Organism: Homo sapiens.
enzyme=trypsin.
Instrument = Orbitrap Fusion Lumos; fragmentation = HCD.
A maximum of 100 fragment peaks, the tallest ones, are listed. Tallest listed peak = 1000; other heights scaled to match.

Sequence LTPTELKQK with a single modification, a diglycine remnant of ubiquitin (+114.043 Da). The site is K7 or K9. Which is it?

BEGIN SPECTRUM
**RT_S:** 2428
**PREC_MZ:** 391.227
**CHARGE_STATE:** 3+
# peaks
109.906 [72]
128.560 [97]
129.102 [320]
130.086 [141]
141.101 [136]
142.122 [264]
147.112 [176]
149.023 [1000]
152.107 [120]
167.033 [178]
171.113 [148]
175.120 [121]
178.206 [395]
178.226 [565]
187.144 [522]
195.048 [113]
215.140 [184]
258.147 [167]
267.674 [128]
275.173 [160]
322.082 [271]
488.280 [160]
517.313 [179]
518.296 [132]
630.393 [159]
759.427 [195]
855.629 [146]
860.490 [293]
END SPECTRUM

The modification is located at K7, i.e. LTPTELK(gg)QK. Modification at K7 explains y1 at 147.112 and y2 at 275.173; modification at K9 does not.

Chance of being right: 99%
Labelled peaks:
m/z 147.112: y1 +K
m/z 275.173: y2 +Q
m/z 517.313: y3 +K(gg)
m/z 630.393: y4 +L
m/z 759.427: y5 +E
m/z 860.490: y6 +T
m/z 215.140: b2 +LT
m/z 129.102: y1-H2O
m/z 130.086: y1-NH3
m/z 258.147: y2-NH3
m/z 187.144: a2